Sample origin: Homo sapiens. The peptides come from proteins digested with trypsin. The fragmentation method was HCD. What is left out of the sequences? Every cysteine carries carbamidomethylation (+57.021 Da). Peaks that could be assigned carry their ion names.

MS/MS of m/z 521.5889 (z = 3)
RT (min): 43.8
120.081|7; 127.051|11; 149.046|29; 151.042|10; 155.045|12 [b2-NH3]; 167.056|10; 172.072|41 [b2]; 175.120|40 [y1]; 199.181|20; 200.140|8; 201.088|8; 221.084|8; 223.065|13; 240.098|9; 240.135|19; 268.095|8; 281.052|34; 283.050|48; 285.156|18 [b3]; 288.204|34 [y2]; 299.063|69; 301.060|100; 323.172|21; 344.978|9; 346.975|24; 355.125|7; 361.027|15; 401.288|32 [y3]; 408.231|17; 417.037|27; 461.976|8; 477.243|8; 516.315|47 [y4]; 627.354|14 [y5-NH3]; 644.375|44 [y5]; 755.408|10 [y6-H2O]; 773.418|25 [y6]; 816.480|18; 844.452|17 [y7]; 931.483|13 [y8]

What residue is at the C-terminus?
R, that is, arginine.

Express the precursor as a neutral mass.
From (m/z − 1.00728) × 3 we get 1561.745 Da.

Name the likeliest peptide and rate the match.
  GNLMDTSAEQDLIR	confident, 99%

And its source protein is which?
BBSome complex member BBS2 (BBS2, Q9BXC9), residues 326 to 339.

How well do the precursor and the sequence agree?
Error +2.7 ppm vs. calculated m/z 521.5875.